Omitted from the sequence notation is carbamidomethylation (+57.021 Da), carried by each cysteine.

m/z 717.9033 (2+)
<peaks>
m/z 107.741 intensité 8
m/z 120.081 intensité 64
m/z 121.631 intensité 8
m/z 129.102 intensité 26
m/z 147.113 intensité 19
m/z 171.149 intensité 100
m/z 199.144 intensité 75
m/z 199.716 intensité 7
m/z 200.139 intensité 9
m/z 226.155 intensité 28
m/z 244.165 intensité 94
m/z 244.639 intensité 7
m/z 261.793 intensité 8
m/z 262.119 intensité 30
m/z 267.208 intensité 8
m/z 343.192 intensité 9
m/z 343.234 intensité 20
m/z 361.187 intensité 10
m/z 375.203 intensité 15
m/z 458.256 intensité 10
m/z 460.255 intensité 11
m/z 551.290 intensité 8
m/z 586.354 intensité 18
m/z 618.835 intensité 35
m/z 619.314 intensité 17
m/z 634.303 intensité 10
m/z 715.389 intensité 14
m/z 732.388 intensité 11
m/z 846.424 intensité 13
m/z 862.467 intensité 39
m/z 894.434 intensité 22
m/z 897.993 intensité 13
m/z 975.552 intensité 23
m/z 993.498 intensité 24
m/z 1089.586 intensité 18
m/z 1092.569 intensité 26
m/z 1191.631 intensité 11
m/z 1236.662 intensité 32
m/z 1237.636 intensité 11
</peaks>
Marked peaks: 147.113 y1, 244.165 y2, 343.234 y3, 458.256 y4, 586.354 y5, 715.389 y6, 862.467 y7, 975.552 y8, 1089.586 y9, 1236.662 y10, 618.835 y10^2, 199.144 b2, 460.255 b4, 1092.569 b9, 1191.631 b10, 129.102 y1-H2O, 226.155 y2-H2O, 171.149 a2, 262.119 int FN, 361.187 int VFN, 375.203 int FNL, 120.081 immonium F
What it could be:
- VVFNLFEKDVPK 0.99
Modified residues: none
Monoisotopic mass: 1433.7919 Da
Mass error: +0.1 ppm
Cleavages seen: 10 of 11
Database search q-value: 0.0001
Protein match: Peptidyl-prolyl cis-trans isomerase (ASPBRDRAFT_42598, A0A1L9UMX5)
Residues: 26-37
Measured neutral mass: 1433.792 Da
Residues whose order the peaks leave open: none

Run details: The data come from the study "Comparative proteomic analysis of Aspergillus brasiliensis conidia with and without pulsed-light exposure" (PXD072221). Taxon: Aspergillus brasiliensis CBS 101740. The sample: strain: CBS 101740; material: conidia; treatment: pulsed light; dose: 1.24 J/cm2. The sample was digested using trypsin. The instrument was Q Exactive HF.